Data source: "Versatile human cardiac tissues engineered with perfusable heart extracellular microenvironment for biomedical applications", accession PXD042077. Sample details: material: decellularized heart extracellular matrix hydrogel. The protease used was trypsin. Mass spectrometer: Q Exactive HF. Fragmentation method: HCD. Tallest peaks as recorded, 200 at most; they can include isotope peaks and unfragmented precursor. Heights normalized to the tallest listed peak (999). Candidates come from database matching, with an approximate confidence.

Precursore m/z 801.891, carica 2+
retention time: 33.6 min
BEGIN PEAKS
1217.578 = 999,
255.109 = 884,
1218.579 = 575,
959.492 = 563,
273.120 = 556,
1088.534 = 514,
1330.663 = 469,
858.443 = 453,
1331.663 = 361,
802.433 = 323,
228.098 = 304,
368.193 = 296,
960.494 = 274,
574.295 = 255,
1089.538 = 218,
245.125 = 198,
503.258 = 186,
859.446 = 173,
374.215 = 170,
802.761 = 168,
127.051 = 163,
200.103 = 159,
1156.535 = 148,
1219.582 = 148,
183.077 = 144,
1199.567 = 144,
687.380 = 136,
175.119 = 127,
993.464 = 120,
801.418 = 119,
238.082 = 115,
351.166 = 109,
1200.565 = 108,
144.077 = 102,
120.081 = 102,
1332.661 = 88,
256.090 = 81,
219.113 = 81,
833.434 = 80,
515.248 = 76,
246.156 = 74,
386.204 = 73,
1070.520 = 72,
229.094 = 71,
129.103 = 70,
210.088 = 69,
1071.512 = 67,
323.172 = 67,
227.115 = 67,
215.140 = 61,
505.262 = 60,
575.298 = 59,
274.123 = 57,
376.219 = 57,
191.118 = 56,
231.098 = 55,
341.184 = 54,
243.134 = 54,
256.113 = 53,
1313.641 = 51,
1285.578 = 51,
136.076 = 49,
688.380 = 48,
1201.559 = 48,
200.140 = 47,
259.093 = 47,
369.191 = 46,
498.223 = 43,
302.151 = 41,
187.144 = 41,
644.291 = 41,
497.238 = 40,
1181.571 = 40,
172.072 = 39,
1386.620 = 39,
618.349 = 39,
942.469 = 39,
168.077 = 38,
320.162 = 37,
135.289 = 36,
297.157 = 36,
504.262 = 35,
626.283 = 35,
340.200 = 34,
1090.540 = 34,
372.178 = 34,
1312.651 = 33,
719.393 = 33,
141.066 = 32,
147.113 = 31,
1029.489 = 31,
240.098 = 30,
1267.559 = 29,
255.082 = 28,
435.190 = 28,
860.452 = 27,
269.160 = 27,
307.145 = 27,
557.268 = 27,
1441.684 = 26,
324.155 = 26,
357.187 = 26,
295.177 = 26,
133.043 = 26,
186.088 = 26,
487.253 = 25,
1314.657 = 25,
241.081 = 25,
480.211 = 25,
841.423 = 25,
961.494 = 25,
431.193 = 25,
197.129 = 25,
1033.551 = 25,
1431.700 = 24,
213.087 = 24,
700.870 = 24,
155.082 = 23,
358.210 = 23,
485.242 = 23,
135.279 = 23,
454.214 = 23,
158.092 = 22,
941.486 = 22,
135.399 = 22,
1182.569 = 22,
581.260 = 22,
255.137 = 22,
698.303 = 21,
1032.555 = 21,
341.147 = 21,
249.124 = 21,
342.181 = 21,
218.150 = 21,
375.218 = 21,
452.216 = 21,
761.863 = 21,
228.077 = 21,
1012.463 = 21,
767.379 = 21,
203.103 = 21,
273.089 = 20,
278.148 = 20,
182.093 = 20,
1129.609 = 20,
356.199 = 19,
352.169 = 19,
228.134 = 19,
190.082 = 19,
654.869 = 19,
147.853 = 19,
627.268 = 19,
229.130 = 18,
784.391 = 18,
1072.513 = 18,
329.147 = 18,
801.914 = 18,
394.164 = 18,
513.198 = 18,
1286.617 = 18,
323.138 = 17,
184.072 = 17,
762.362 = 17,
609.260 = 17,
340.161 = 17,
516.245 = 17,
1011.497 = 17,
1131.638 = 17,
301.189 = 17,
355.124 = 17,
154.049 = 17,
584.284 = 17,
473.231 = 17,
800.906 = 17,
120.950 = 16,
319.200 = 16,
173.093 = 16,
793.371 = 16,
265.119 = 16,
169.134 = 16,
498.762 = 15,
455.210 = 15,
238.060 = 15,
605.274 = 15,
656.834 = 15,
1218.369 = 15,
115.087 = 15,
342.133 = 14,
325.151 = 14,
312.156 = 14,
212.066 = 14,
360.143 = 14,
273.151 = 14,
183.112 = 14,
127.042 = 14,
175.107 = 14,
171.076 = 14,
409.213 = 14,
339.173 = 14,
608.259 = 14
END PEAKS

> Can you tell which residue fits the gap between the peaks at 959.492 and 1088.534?
Measured gap 129.042 versus residue mass 129.043: a match to glutamate (E).

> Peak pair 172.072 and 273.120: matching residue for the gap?
The gap comes to 101.048. The residue that fits is threonine (T), residue mass 101.048.

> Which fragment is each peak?
144.077 = a1; 158.092 = y1-NH3; 172.072 = b1; 175.119 = y1; 187.144 = int(TI-CO); 197.129 = int(TI-H2O); 200.103 = int(QA); 200.140 = int(NL-CO); 203.103 = int(ET-CO); 213.087 = int(ET-H2O); 215.140 = int(TI); 228.134 = int(NL); 229.130 = y2-NH3; 231.098 = int(ET); 241.081 = int(EE-H2O); 243.134 = int(IE); 245.125 = a2; 246.156 = y2; 255.109 = b2-H2O; 256.090 = b2-NH3; 256.113 = b2-H2O 13C; 259.093 = int(EE); 273.120 = b2; 274.123 = b2 13C; 329.147 = int(AEQ); 342.133 = int(EET-H2O); 357.187 = y3-NH3; 358.210 = a3; 360.143 = int(EET); 368.193 = b3-H2O; 372.178 = int(IEE); 374.215 = y3; 375.218 = y3 13C; 386.204 = b3; 485.242 = y4-H2O; 487.253 = a4; 497.238 = b4-H2O; 498.223 = b4-NH3; 503.258 = y4; 504.262 = y4 13C; 515.248 = b4; 557.268 = y5-NH3; 574.295 = y5; 575.298 = y5 13C; 626.283 = b5-H2O; 627.268 = b5-NH3; 644.291 = b5; 656.834 = y12-H2O^2; 687.380 = y6; 688.380 = y6 13C; 784.391 = y7-NH3; 793.371 = prec-NH3^2; 841.423 = y8-NH3; 858.443 = y8; 859.446 = y8 13C; 860.452 = y8 13C2; 941.486 = y9-H2O; 942.469 = y9-NH3; 959.492 = y9; 960.494 = y9 13C; 961.494 = y9 13C2; 1012.463 = b9-NH3; 1029.489 = b9; 1070.520 = y10-H2O; 1088.534 = y10; 1089.538 = y10 13C; 1090.540 = y10 13C2; 1199.567 = y11-H2O; 1200.565 = y11-H2O 13C; 1201.559 = y11-H2O 13C2; 1217.578 = y11; 1218.579 = y11 13C; 1219.582 = y11 13C2; 1312.651 = y12-H2O; 1313.641 = y12-NH3; 1330.663 = y12; 1331.663 = y12 13C; 1332.661 = y12 13C2; 1431.700 = y13

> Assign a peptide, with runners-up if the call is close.
(+57.02)-NTIEETGNLAEQAR
Certainty: very likely

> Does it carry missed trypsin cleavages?
It has none.

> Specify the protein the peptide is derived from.
Laminin subunit gamma-1 (A0A8D1DTR8), residues 1121 to 1134 (other genes whose proteins hold it: 3).

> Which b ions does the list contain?
b1, b2, b3, b4, b5 and b9.

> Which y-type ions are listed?
y1, y2, y3, y4, y5, y6, y8, y9, y10, y11, y12 and y13.